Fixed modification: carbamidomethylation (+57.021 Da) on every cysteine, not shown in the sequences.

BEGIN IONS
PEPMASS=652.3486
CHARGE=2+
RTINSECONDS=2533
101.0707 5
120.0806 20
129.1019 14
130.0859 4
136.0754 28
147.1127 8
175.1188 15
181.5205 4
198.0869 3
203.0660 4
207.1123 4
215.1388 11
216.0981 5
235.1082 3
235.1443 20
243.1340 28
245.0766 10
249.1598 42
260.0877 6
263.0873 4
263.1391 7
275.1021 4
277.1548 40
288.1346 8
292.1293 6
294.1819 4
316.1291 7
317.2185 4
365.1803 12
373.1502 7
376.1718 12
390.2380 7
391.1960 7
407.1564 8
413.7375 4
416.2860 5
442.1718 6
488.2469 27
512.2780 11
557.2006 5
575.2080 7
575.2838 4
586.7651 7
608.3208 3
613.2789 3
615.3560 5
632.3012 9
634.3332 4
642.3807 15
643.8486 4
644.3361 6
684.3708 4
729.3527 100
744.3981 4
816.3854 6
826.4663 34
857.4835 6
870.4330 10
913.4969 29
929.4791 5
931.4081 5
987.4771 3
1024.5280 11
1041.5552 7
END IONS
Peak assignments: y1 at 147.1127, y3 at 317.2185, y4 at 416.2860, y6 at 642.3807, y8 at 826.4663, y8²⁺ at 413.7375, y9 at 913.4969, y10 at 1041.5552, b2 at 263.1391, b3 at 391.1960, b5 at 575.2838, b9 at 987.4771, y1-H2O at 129.1019, y1-NH3 at 130.0859, y10-NH3 at 1024.5280, y10-H2O²⁺ at 512.2780, a2 at 235.1443, Imm-Q at 101.0707, Imm-Y at 136.0754
Peptide call: VYQSPSPEVGLK
Confidence: near certain
Lower-ranked matches: none in contention
Modified residues: none; Molecular formula: C59H94N14O19; Monoisotopic mass: 1302.6820 Da; Mass error: +0.5 ppm; Bonds covered: 8 of 11; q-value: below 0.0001; Protein match: CCHC-type domain-containing protein (KIW84_043917, A0A9D5APQ1); Measured neutral mass: 1302.683 Da; Residues the ladder does not order: V1-Y2, P7-E8, G10-L11

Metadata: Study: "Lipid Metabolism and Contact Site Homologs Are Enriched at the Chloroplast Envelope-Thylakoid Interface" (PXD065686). The sample analysed here came from Lathyrus oleraceus. Conditions of this sample: material: chloroplast membrane fraction; extract: sucrose gradient membrane fraction, in-gel tryptic digest. Digestion protease: trypsin. The spectra were recorded on Orbitrap Eclipse.